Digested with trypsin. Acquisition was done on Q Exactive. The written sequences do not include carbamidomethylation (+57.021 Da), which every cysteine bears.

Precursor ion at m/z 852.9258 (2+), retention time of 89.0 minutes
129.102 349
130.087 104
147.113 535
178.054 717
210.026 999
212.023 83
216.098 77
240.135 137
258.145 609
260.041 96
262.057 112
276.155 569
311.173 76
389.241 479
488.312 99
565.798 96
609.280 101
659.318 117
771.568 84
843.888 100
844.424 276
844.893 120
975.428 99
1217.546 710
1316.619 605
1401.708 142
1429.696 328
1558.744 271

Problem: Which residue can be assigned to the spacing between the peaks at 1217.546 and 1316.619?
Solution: Spacing 99.073 -> valine (V), residue mass 99.068.

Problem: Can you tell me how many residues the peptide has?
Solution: Length: 15 residues.

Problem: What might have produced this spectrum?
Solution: GGTLMDERDIEVIEK (prob. 0.99)

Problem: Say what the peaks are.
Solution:
y1: 147.113
y2: 276.155
y3: 389.241
y4: 488.312
y9++: 565.798
b3: 216.098
b9: 975.428
b11: 1217.546
b11++: 609.280
b12: 1316.619
b13: 1429.696
b14: 1558.744
y1-H2O: 129.102
y1-NH3: 130.087
y2-H2O: 258.145
b4-H2O: 311.173
a13: 1401.708
parent-NH3++: 844.424

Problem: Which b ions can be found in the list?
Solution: b3, b9, b11, b12, b13 and b14.

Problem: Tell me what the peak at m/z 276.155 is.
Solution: Peak at m/z 276.155, assigned y2: the last 2 residues (EK), charge 1+.